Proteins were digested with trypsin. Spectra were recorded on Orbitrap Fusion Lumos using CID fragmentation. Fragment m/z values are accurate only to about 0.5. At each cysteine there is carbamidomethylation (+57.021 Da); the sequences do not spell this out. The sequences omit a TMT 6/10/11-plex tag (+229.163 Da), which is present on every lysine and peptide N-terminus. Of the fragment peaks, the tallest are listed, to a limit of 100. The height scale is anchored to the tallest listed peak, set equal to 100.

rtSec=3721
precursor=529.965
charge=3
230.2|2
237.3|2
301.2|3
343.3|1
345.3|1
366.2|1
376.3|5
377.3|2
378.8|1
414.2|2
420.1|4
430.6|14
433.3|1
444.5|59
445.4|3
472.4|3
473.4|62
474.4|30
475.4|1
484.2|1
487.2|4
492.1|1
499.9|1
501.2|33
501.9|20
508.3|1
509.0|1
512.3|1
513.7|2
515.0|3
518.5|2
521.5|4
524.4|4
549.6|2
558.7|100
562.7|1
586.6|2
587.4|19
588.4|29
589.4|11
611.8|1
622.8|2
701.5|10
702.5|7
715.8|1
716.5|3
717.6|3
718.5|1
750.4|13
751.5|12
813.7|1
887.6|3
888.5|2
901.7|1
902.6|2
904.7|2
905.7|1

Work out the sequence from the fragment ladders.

The precursor appears at m/z 529.965 with charge 3+; its neutral mass is 1586.873 Da.

Here is the y series, read from the C-terminus and starting from water plus a proton (19.018):
y1 376.3: +357.3 = K(+229.16)
y2 473.4: +97.1 = P
y3 588.4: +115.0 = D
y4 701.5: +113.1 = L/I
Last y ion to MH+: 886.4 = an unresolved gap

b-ion series, N-terminus onward, starting at 1.007 (a proton):
b ion 587.4: +586.4 = possibly K(+229.16), after taking off the terminal +229.16
b ion 750.4: +163.0 = Y
b ion 887.6: +137.2 = H

Result: [586.4 Da]YHLDPK, incomplete where a mass is shown. L stands for leucine or isoleucine, which have the same mass.

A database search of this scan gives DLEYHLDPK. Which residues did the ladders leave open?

586.4: (+229.16)-DLE, 586.317 by calculation
Total: 1586.871 Da calculated, 1586.873 Da from the precursor.

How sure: 0.99
Fragment ions: 376.3 is y1, 473.4 is y2, 588.4 is y3, 701.5 is y4, 420.1 is y5 2+, 587.4 is b3, 750.4 is b4, 887.6 is b5, 444.5 is b5 2+, 558.7 is b7 2+, 501.2 is b6 2+ or y6 2+, 589.4 is y3 isotope